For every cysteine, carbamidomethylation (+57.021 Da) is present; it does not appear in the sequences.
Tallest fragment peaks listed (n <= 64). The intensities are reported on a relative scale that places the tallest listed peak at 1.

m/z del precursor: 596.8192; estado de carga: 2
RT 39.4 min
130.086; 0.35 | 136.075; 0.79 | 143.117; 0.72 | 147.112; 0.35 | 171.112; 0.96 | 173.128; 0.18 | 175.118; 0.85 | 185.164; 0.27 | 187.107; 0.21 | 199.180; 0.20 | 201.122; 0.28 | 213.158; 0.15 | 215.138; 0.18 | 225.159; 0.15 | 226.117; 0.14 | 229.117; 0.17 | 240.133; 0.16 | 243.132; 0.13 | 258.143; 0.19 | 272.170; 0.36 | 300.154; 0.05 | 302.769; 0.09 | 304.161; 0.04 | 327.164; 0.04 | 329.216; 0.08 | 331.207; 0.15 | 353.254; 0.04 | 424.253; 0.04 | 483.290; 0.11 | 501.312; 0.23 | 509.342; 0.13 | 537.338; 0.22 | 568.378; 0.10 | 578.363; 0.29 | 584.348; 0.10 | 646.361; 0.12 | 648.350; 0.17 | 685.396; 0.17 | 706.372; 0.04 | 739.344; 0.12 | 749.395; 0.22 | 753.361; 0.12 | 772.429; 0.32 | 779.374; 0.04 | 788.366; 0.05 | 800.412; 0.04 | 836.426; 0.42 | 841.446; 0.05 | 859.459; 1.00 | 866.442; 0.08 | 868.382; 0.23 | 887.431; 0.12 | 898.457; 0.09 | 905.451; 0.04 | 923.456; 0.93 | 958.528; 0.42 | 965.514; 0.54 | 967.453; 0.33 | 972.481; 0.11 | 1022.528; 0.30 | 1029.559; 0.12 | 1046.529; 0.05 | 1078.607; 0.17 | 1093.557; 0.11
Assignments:
- y9-CH4SO+, 859.459
- b2+, 171.112
- y9+, 923.456
- y1+, 175.118
- a2+, 143.117
- y8+, 836.426
- y10-CH4SO+, 958.528
- y8-CH4SO+, 772.429
- y10+, 1022.528
- y5+, 501.312
- y7+, 749.395
- int AVS, 258.143
- y6+, 648.350
- y7-CH4SO+, 685.396
- int AVS-H2O, 240.133
- y3+, 331.207
- y11-CH4SO+, 1029.559
- y11+, 1093.557
- y6-CH4SO+, 584.348
- y9-H2O+, 905.451
Sequence: VAVSSTM[+15.9949]GLGVR [very strong, 99%]
Modifications: oxidation on M7; Calculated monoisotopic mass: 1191.6282 Da; Mass error: -3.6 ppm; Explained intensity: 50%; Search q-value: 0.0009

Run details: Protease: trypsin. Recorded on Q Exactive.